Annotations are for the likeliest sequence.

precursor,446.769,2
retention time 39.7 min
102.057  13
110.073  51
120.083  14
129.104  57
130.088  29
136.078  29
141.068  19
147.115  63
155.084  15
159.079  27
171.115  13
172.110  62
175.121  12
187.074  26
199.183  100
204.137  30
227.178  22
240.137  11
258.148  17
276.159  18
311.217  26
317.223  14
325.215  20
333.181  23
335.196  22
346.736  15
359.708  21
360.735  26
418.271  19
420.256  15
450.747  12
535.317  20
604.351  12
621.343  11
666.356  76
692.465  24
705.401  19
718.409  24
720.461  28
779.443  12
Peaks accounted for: 199.18 [a2]; 666.36 [y6]; 147.12 [y1]; 129.10 [y1-H2O]; 130.09 [y1-NH3]; 227.18 [b2]; 335.20 [y3]; 535.32 [y5]; 779.44 [y7]
Candidate: LIMTVSTK (0.99)
Elemental formula: C39H73N9O12S | Calculated mass: 891.5099 Da | Backbone bonds with an ion: 5 of 7 | From protein: 6-phospho-beta-glucosidase (RAK27_07060, A0AAW9JP56) | Precursor neutral mass: 891.523 Da

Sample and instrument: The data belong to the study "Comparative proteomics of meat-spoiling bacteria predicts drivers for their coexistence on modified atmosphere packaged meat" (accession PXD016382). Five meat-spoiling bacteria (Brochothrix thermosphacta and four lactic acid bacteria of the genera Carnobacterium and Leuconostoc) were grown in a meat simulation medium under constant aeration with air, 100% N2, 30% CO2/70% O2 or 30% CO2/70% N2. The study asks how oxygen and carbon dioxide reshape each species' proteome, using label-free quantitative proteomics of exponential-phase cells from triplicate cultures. Sample details: material: bacterial cells; medium: meat simulation medium; time: exponential growth phase. The peptides result from digestion with trypsin. Acquisition: HCD on Q Exactive HF-X.